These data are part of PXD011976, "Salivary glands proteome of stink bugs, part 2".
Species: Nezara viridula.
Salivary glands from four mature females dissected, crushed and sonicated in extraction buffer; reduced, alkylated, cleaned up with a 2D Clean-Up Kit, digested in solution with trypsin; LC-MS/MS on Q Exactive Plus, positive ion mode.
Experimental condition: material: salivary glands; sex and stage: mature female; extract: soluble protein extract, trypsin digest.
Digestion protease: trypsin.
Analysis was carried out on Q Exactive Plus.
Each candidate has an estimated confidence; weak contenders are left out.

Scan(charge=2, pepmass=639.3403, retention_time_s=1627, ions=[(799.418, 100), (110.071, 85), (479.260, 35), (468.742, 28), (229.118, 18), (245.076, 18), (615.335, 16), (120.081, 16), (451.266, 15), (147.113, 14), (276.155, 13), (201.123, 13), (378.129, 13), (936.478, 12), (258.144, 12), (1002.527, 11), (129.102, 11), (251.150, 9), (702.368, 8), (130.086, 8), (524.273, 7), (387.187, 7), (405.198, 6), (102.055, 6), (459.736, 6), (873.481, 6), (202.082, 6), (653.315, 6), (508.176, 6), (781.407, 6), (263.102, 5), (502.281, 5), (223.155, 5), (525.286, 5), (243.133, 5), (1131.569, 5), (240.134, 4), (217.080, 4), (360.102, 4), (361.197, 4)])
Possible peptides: {"DLLHPSPIEEK": "99%"}
Chemical formula: C57H92N14O19 | Theoretical neutral mass: 1276.6663 Da | Mass error: -0.2 ppm | Intensity explained: 85% | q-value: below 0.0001 | Source protein: 40S ribosomal protein S27 (NEZAVI_LOCUS3736, A0A9P0H480) | Species: Nezara viridula | Measured neutral mass: 1276.666 Da
Ion assignments: 102.055 = Imm-E, 110.071 = Imm-H, 129.102 = y_1-H2O+, 130.086 = y_1-NH3+, 147.113 = y_1+, 201.123 = a_2+, 223.155 = int LH-CO, 229.118 = b_2+, 243.133 = int IE, 251.150 = int LH, 258.144 = y_2-H2O+, 276.155 = y_2+, 387.187 = y_3-H2O+, 405.198 = y_3+, 451.266 = a_4+, 459.736 = y_8-H2O++, 468.742 = y_8++, 479.260 = b_4+, 524.273 = int PSPIE, 525.286 = y_9++, 615.335 = y_5+, 653.315 = int PSPIEE, 702.368 = y_6+, 781.407 = y_7-H2O+, 799.418 = y_7+, 873.481 = b_8+, 936.478 = y_8+, 1002.527 = b_9+, 1131.569 = b_10+